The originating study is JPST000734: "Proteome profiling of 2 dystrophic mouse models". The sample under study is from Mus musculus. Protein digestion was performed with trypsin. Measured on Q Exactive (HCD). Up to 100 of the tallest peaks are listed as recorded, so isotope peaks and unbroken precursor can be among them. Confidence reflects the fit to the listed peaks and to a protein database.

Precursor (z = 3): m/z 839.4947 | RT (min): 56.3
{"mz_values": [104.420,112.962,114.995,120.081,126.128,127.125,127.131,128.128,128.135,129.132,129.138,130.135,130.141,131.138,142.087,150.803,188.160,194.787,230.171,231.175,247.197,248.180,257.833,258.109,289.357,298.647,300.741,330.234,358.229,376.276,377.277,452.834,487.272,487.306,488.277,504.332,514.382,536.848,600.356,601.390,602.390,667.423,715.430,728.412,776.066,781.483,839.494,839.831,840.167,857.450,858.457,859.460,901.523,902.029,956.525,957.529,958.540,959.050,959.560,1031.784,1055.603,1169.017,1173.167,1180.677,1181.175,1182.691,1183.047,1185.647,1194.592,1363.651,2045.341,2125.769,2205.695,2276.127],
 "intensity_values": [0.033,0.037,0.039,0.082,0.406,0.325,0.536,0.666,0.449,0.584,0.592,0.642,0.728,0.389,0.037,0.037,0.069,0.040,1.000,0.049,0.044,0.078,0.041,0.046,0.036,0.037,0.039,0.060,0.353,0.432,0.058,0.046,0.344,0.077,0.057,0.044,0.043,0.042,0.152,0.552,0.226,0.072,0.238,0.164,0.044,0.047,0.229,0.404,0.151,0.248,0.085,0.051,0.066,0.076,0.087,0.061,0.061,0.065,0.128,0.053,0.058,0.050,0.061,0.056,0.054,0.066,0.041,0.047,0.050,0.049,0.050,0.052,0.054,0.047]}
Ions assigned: 376.28 = y1+; 504.33 = y2+; 601.39 = y3+; 715.43 = y4+; 536.85 = y5++; 358.23 = b1+; 487.27 = b2+; 600.36 = b3+; 728.41 = b4+; 857.45 = b5+; 956.53 = b6+; 1055.60 = b7+; 901.52 = b11++; 958.54 = b12++; 487.31 = y2-NH3+; 330.23 = a1+; 839.49 = parent+++; 258.11 = int(QE); 120.08 = immonium F; 230.17 = intact tag; 126.13 = reporter ion; 127.13 = reporter ion; 127.13 = reporter ion; 128.13 = reporter ion; 128.14 = reporter ion; 129.13 = reporter ion; 129.14 = reporter ion; 130.14 = reporter ion; 130.14 = reporter ion; 131.14 = reporter ion; 231.18 = intact tag iso1; 377.28 = y1+ iso1; 488.28 = b2+ iso1; 602.39 = y3+ iso1; 839.83 = parent+++ iso1; 840.17 = parent+++ iso2; 858.46 = b5+ iso1; 859.46 = b5+ iso2; 902.03 = b11++ iso1; 957.53 = b6+ iso1; 959.05 = b12++ iso1
ID: (+229.16)-QELQEVVEFLK(+229.16)NPQK(+229.16)
Match confidence: confident, 99%
Theoretical neutral mass: 2515.4619 Da; Mass error: +0.2 ppm; Share of listed intensity explained: 87%; Backbone bonds with an ion: 12 of 14; From protein: ATP-dependent zinc metalloprotease YME1L1 (Yme1l1, O88967); Organism: Mus musculus; Precursor neutral mass: 2515.462 Da; Order not shown by the fragments: E8-L10